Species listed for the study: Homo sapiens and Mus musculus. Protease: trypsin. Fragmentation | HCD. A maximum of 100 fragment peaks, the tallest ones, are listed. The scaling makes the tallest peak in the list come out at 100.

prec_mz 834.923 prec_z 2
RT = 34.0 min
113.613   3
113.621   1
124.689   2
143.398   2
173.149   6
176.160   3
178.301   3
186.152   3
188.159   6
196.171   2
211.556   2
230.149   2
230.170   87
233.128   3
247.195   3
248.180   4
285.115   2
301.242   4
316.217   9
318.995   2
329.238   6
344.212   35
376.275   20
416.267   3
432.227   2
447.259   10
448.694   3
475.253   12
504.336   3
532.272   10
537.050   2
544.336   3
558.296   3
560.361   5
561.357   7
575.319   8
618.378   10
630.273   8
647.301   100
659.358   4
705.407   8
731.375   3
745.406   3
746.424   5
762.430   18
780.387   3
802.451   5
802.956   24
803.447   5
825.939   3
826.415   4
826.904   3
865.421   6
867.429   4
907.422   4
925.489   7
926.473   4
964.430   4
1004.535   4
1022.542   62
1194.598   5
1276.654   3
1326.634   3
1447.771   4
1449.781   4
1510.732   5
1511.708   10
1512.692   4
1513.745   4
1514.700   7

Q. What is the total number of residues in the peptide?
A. 12 residues in total.

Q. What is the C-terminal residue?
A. Lysine, K.

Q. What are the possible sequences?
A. [TMT6plex]-NMGDPYGSGGQK[TMT6plex]
ID confidence: 0.99

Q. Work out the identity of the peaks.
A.
230.170  cleaved tag
316.217  a1
344.212  b1
376.275  y1
447.259  a2
475.253  b2
504.336  y2
532.272  b3
544.336  y3-NH3
561.357  y3
618.378  y4
630.273  b4-NH3
647.301  b4
705.407  y5
745.406  y6-NH3
762.430  y6
826.415  precursor-NH3++
907.422  b6
925.489  y7
964.430  b7
1004.535  y8-H2O
1022.542  y8
1194.598  y10